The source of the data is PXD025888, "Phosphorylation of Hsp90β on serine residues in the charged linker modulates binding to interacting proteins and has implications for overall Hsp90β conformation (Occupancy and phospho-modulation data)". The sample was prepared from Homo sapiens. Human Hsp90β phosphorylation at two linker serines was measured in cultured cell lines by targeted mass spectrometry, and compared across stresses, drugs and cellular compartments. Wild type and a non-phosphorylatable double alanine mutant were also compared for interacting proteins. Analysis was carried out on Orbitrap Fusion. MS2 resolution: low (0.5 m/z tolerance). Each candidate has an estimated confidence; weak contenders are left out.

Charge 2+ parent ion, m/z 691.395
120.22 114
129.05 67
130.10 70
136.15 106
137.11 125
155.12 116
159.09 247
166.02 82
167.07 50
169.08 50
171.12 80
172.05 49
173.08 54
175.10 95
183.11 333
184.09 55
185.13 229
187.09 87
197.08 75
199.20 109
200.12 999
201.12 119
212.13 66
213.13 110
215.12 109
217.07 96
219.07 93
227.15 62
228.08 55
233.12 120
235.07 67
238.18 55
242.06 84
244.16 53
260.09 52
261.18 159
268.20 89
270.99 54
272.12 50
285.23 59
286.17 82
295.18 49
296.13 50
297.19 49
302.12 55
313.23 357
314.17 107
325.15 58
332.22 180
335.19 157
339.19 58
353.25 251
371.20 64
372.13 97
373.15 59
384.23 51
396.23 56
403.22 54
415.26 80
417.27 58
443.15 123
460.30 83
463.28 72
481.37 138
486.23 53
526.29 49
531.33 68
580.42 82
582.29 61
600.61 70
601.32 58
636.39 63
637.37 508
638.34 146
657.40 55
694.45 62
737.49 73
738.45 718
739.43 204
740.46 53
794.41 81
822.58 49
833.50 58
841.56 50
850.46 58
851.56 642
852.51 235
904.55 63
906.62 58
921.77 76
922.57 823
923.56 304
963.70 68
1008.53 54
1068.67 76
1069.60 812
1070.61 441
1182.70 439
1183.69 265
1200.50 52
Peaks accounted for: 185.13 = y1 | 353.25 = y3 | 481.37 = y4 | 580.42 = y5 | 637.37 = y6 | 738.45 = y7 | 851.56 = y8 | 922.57 = y9 | 1069.60 = y10 | 1182.70 = y11 | 200.12 = b2 | 313.23 = b3 | 460.30 = b4 | 531.33 = b5 | 238.18 = y2-H2O | 335.19 = y3-H2O | 463.28 = y4-H2O | 833.50 = y8-H2O | 904.55 = y9-H2O | 183.11 = b2-NH3 | 295.18 = b3-H2O | 296.13 = b3-NH3 | 285.23 = a3 | 120.22 = imm F | 638.34 = y6 iso1 | 739.43 = y7 iso1 | 852.51 = y8 iso1 | 923.56 = y9 iso1 | 1070.61 = y10 iso1 | 1183.69 = y11 iso1
Peptide call: AQLFALTGVQPAR[Label:13C(6)15N(4)] (99%)
Modified residues: a heavy SILAC label on R13; Formula: C56[13C]6H102N14[15N]4O17; Bonds covered: 10 of 12; Protein match: Ubiquitin carboxyl-terminal hydrolase 14 (USP14, P54578); Position in protein: 31-43; Protein's organism: Homo sapiens; Precursor neutral mass: 1380.775 Da